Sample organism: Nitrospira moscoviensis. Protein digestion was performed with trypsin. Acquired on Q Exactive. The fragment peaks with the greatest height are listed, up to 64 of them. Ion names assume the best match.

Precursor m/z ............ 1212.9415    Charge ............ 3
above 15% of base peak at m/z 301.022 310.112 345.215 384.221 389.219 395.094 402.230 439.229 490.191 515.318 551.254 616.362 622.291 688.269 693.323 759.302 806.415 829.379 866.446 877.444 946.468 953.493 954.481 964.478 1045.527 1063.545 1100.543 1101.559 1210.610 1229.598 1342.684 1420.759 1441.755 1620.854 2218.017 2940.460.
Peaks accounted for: 345.215 [y3], 402.230 [y4], 515.318 [y5], 616.362 [y6], 866.446 [y8], 953.493 [y9], 1100.543 [y10], 1229.598 [y11], 1342.684 [y12], 1441.755 [y13], 310.112 [b3], 551.254 [b5], 622.291 [b6], 693.323 [b7], 806.415 [b8], 877.444 [b9], 439.229 [b9^2], 964.478 [b10], 1063.545 [b11], 1210.610 [b12], 1420.759 [b14], 384.221 [y4-H2O], 946.468 [b10-H2O], 1045.527 [b11-H2O], 490.191 [int. PDYN]
Candidate: DHGLQAALASVFPIPDYNNTAVLEFSSYTLGTPK
ID confidence: 99%
Modifications: none | Chemical formula: C166H250N40O52 | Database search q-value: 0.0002 | Protein: DNA-directed RNA polymerase subunit beta (rpoB, A0A0K2GAJ6) | Residues: 50-83 | Organism: Nitrospira moscoviensis | Observed mass: 3635.803 Da | Residues the ladder does not order: D1-G3, L4-Q5, P13-I14, P15-A21, S27-Y28, T32-K34